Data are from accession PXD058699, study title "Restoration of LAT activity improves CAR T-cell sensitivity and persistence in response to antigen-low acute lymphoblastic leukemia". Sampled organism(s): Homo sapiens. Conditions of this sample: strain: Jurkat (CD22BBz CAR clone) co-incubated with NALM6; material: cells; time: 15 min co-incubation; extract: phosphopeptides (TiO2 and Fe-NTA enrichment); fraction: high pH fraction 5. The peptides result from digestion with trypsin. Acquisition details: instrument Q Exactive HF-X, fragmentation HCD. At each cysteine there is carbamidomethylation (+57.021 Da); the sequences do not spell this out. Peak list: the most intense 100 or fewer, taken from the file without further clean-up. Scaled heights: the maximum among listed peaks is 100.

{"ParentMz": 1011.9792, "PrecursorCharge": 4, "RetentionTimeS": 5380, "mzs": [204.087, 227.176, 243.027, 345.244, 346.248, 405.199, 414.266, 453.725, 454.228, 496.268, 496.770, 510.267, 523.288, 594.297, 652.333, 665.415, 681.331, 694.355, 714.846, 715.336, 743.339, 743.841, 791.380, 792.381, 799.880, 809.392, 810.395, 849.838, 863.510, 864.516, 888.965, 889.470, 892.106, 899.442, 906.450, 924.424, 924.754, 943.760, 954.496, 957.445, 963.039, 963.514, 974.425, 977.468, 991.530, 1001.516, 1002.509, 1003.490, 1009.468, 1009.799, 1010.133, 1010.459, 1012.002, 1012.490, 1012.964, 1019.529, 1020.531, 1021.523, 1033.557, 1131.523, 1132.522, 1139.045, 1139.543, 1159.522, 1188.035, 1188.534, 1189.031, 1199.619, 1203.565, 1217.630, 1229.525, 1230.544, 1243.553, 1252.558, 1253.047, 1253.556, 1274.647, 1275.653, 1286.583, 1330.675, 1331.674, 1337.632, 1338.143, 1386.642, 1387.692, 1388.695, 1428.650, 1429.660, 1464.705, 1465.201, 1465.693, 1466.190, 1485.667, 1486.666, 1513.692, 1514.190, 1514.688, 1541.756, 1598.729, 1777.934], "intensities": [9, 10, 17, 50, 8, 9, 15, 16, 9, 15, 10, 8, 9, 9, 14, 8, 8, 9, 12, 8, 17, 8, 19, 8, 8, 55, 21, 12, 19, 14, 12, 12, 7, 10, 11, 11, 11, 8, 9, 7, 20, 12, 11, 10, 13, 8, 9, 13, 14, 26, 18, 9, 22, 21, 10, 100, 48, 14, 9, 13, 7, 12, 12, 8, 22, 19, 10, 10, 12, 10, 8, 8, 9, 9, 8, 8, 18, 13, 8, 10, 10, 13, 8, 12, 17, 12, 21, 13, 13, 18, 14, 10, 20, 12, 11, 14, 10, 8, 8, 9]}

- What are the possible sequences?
  LSQQHSQPLPTGPGLEGFEEDGAALGPEAGEEGDK(+4.03)S(+79.97)PPK(+4.03) (99%)

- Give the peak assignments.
  y3 = 345.244, y3 iso1 = 346.248, b7^2 = 405.199, y4-H3PO4 = 414.266, b8^2 = 453.725, internal-PGLEG = 454.228, b9^2 = 510.267, internal-PTGPGL = 523.288, b5 = 594.297, b6 = 681.331, y14-H3PO4^2 = 694.355, y14^2 = 743.339, y14^2 iso1 = 743.841, b7-H2O = 791.380, b7-H2O iso1 = 792.381, y15^2 = 799.880, b7 = 809.392, b7 iso1 = 810.395, y18^2 = 899.442, b8 = 906.450, y27^3 = 924.424, y27^3 iso1 = 924.754, a9 = 991.530, b9-H2O = 1001.516, b19^2 = 1002.509, y30^3 = 1009.468, y30^3 iso1 = 1009.799, y30^3 iso2 = 1010.133, y30^3 iso3 = 1010.459, b9 = 1019.529, b9 iso1 = 1020.531, y10-H3PO4 = 1033.557, y10 = 1131.523, y10 iso1 = 1132.522, y23-H3PO4^2 = 1139.045, y23-H3PO4^2 iso1 = 1139.543, y22^2 = 1159.522, y23^2 = 1188.035, y23^2 iso1 = 1188.534, y23^2 iso2 = 1189.031, b11-H2O = 1199.619, y24-H3PO4^2 = 1203.565, b11 = 1217.630, y24-H2O^2 = 1243.553, y24^2 = 1252.558, b12 = 1274.647, b12 iso1 = 1275.653, y13-H3PO4 = 1330.675, y13-H3PO4 iso1 = 1331.674, y14-H3PO4 = 1387.692, y14-H3PO4 iso1 = 1388.695, y13 = 1428.650, y13 iso1 = 1429.660, y30-H3PO4^2 = 1464.705, y30-H3PO4^2 iso1 = 1465.201, y30-H3PO4^2 iso2 = 1465.693, y30-H3PO4^2 iso3 = 1466.190, y14 = 1485.667, y14 iso1 = 1486.666, y30^2 = 1513.692, y30^2 iso1 = 1514.190, y30^2 iso2 = 1514.688

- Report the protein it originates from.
  Isoform 2 of Bromodomain-containing protein 1 (BRD1, O95696-2), residues 755 to 793.

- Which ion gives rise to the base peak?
  It is b9 at m/z 1019.529: the first 9 residues (LSQQHSQPL), charge 1+.